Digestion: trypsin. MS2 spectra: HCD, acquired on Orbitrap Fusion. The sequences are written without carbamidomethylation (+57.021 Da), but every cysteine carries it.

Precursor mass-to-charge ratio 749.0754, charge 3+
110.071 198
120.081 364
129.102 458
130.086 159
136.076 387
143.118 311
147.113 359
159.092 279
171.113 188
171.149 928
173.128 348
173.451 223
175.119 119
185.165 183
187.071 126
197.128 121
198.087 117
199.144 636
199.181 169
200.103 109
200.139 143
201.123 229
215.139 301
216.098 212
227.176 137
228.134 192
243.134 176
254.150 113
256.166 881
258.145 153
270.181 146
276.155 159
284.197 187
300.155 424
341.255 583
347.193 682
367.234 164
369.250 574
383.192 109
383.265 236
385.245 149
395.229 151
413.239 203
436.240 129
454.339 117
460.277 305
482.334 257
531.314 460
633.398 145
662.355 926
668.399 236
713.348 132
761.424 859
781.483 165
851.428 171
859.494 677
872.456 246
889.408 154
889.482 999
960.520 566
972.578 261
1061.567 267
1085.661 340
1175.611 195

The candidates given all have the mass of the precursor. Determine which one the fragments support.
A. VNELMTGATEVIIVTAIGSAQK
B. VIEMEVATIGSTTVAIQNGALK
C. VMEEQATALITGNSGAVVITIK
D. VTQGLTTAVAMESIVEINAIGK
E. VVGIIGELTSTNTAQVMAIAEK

VVGIIGELTSTNTAQVMAIAEK, choice E. The matched b and y ions number 1 for A, 1 for B, 1 for C, 2 for D and 17 for E.

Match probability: 99%
Matched peaks:
- 889.482: y8
- 171.149: a2
- 662.355: y6
- 256.166: b3
- 761.424: y7
- 347.193: y3
- 199.144: b2
- 341.255: a4
- 369.250: b4
- 960.520: y9
- 531.314: y5
- 129.102: y1-H2O
- 147.113: y1
- 143.118: internal-GI-CO
- 460.277: y4
- 215.139: internal-LT
- 1061.567: y10
- 482.334: b5
- 872.456: y8-NH3
- 383.265: internal-VGII
- 668.399: b7
- 216.098: internal-TN
- 1175.611: y11
- 228.134: internal-QV
- 171.113: internal-GI
- 284.197: internal-GII
- 199.181: internal-II-CO
- 781.483: b8
- 130.086: y1-NH3
- 276.155: y2
- 258.145: y2-H2O
- 270.181: internal-VGI
- 200.139: internal-QV-CO
- 227.176: internal-II
- 436.240: y8-H2O++
- 187.071: internal-GE
- 197.128: internal-LT-H2O
- 198.087: internal-TN-H2O
- 454.339: a5
- 200.103: internal-AQ
Probable co-eluting peptide: EIGILLPEPYLLK (2+, m/z 749.45): b2 243.134, b3 300.155, b4 413.239, y5 633.398, y7 859.494, y8 972.578, y9 1085.661